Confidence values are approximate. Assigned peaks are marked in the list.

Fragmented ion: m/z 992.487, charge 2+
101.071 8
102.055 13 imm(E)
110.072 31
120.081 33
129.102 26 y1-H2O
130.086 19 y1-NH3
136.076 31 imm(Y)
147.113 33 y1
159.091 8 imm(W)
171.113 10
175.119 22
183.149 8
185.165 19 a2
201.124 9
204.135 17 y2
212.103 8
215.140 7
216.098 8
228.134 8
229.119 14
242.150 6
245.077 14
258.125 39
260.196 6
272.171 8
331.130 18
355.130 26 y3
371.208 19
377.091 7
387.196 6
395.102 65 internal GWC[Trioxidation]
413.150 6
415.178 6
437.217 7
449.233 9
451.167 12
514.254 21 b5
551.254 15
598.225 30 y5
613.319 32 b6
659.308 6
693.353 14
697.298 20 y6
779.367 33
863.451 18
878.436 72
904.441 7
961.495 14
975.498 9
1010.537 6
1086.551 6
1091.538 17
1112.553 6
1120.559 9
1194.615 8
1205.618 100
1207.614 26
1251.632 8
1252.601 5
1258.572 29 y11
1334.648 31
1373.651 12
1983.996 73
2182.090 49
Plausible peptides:
1. VIGEDVIPYTSLVGWC[Trioxidation]GK: weak
Neutral mass: 1982.959 Da

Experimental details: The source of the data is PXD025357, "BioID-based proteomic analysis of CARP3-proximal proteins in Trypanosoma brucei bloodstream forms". In terms of species, the sample is from Trypanosoma brucei. Sample conditions: material: cells; time: bloodstream form. Digestion was done with trypsin. The spectra were recorded on Q Exactive. These are deconvoluted peaks, so an ion of higher charge, the precursor included, can appear at its 1+ m/z.